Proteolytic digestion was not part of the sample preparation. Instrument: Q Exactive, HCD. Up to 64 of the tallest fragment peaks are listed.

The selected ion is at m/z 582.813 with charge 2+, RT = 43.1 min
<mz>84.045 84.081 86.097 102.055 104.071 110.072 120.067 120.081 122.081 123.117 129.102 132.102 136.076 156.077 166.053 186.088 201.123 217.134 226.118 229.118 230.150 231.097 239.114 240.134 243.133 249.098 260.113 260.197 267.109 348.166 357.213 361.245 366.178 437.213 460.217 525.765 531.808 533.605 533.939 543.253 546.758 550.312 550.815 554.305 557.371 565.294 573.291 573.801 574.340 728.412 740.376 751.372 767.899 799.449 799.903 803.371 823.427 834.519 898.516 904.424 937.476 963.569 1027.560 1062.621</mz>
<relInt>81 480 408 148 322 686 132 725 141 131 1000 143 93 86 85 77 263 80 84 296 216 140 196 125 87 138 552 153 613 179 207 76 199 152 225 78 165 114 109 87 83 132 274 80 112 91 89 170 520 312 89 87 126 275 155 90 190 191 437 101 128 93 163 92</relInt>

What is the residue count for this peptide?
Residue count: 10.

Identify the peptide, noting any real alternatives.
HEVAPPRLVM(+15.99)
Probability: 99%

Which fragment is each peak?
y1: 166.053
y6: 728.412
y7: 799.449
y8: 898.516
y9: 1027.560
b2: 267.109
b3: 366.178
b4: 437.213
y2-CH4SO: 201.123
y8-CH4SO: 834.519
b2-H2O: 249.098
b3-H2O: 348.166
a2: 239.114
precursor-CH4SO^2: 550.815
imm E-H2O: 84.045
imm L/I: 86.097
imm E: 102.055
imm H: 110.072

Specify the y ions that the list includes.
y1, y6, y7, y8 and y9.

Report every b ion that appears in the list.
b2, b3 and b4.

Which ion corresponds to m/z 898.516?
m/z 898.516, ion y8, the last 8 residues (VAPPRLVM), charge 1+.